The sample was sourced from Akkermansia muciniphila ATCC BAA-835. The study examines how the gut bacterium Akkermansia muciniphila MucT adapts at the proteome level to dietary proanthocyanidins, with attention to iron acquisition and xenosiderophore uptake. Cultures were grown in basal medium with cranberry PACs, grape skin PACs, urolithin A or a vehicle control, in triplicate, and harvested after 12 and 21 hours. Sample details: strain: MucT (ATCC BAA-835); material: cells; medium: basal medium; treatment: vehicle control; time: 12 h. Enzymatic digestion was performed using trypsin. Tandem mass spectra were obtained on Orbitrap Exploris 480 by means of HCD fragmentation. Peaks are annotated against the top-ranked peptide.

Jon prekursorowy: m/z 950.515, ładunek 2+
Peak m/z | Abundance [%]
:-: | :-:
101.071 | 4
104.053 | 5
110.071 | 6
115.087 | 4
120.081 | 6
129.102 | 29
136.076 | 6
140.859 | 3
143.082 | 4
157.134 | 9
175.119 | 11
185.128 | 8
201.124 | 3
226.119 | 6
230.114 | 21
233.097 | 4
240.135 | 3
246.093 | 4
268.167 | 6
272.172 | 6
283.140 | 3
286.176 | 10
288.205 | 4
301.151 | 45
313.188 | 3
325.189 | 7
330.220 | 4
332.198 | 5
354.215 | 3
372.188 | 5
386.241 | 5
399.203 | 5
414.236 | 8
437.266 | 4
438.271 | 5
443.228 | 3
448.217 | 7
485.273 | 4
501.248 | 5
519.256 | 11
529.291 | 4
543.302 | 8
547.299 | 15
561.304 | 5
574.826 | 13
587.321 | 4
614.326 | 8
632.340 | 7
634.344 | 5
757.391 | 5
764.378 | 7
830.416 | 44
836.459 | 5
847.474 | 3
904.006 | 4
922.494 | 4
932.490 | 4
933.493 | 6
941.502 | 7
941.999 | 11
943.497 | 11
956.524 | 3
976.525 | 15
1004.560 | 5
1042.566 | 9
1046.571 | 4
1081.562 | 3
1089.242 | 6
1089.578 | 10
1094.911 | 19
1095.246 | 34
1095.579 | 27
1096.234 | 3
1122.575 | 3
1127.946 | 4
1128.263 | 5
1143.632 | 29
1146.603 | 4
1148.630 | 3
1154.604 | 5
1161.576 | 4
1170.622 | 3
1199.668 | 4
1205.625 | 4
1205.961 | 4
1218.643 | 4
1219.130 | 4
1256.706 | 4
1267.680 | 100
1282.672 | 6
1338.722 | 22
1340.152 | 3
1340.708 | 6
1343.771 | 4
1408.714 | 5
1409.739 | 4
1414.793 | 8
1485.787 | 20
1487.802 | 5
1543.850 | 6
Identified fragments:
175.12	y1
272.17	y2
547.30	y4
830.42	y7
943.50	y8
1042.57	y9
1170.62	y10
1267.68	y11
634.34	y11^2
1338.72	y12
1485.79	y13
230.11	b2
301.15	b3
414.24	b4
561.30	b5
632.34	b6
956.52	b9
529.29	y4-18
283.14	b3-18
614.33	b6-18
386.24	a4
941.50	parent-17^2
157.13	internal AI-28
185.13	internal AI
226.12	internal PQ
313.19	internal QAI
325.19	internal PQV
332.20	internal AIF
438.27	internal PQVI
101.07	immonium Q
120.08	immonium F
942.00	parent-17^2+i
What it could be:
  TQAIFAPQVIPADQFPR selected as M+1 - 90%
Bond coverage: 12 of 16